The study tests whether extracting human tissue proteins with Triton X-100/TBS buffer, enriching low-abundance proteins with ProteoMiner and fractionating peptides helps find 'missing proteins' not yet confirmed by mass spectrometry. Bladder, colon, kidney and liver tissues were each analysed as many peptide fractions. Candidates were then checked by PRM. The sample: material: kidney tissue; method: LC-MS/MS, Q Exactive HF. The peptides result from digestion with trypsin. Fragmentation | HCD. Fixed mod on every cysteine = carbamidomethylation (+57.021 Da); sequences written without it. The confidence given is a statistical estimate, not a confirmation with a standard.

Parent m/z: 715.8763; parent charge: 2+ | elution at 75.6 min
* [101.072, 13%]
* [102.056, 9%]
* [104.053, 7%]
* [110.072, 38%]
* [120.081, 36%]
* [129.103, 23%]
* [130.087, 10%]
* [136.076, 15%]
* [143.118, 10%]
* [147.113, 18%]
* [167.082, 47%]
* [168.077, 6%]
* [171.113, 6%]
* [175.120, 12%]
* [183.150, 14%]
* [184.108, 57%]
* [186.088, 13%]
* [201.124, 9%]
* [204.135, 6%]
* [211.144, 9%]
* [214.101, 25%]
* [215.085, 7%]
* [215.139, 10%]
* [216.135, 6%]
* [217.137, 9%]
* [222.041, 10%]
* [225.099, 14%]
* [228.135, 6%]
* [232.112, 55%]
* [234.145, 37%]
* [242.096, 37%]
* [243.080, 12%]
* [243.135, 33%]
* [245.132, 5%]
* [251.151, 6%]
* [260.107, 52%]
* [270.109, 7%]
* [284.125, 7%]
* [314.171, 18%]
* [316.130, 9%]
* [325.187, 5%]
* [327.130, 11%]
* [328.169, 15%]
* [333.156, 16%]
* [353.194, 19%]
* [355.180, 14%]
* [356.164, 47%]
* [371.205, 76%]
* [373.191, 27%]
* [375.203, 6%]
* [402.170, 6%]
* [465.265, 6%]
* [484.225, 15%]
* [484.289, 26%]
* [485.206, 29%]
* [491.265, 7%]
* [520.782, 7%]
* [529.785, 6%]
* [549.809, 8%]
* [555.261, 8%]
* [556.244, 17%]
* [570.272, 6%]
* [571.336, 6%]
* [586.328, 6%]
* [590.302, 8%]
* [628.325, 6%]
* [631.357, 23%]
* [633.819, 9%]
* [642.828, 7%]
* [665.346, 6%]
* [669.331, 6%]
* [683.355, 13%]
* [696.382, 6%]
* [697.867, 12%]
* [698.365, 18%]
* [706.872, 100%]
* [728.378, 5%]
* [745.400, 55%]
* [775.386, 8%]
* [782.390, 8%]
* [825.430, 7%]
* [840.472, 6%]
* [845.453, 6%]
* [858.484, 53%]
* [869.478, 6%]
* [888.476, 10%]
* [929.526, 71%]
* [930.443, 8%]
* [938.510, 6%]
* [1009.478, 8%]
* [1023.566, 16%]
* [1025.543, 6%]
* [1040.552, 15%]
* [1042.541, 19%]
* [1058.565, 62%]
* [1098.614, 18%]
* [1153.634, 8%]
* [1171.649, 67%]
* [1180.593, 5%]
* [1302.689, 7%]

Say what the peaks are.
y1 147.11
y2 234.15
y3 371.21
y4 484.29
y5 631.36
y6 745.40
y7 858.48
y8 929.53
y8^2+ 465.27
y9 1058.57
y9^2+ 529.79
y10 1171.65
y10^2+ 586.33
y11 1302.69
b2 260.11
b3 373.19
b11^2+ 642.83
y1-H2O 129.10
y1-NH3 130.09
y2-H2O 216.14
y3-H2O 353.19
y6-NH3 728.38
y7-H2O 840.47
y9-H2O 1040.55
y9-H2O^2+ 520.78
y10-H2O 1153.63
b2-H2O 242.10
b2-NH3 243.08
b3-H2O 355.18
b3-NH3 356.16
b4-H2O 484.23
b4-NH3 485.21
b5-H2O 555.26
b5-NH3 556.24
b6-NH3 669.33
b7-H2O 782.39
b8-NH3 930.44
b9-H2O 1042.54
b10-NH3 1180.59
b10-H2O^2+ 590.30
b11-H2O^2+ 633.82
a1 101.07
a2 232.11
parent-H2O^2+ 706.87
internal LE-CO 215.14
internal ML-CO 217.14
internal HS 225.10
internal LN 228.14
internal LE 243.14
internal ML 245.13
internal LH 251.15
internal LEA 314.17
internal LNF 375.20
imm. E 102.06
imm. M 104.05
imm. H 110.07
imm. F 120.08

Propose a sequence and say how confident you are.
1. QMLEALNFLHSK, almost certain, 99%

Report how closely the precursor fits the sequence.
Theoretical m/z = 715.8767, thus error = -0.5 ppm.

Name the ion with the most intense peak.
m/z 706.872 corresponds to parent-H2O^2+, i.e. the whole peptide after loss of water.

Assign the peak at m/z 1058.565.
The peak at m/z 1058.565 is assigned to y9, which represents the last 9 residues (EALNFLHSK), charge 1+.

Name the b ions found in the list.
b2, b3 and b11.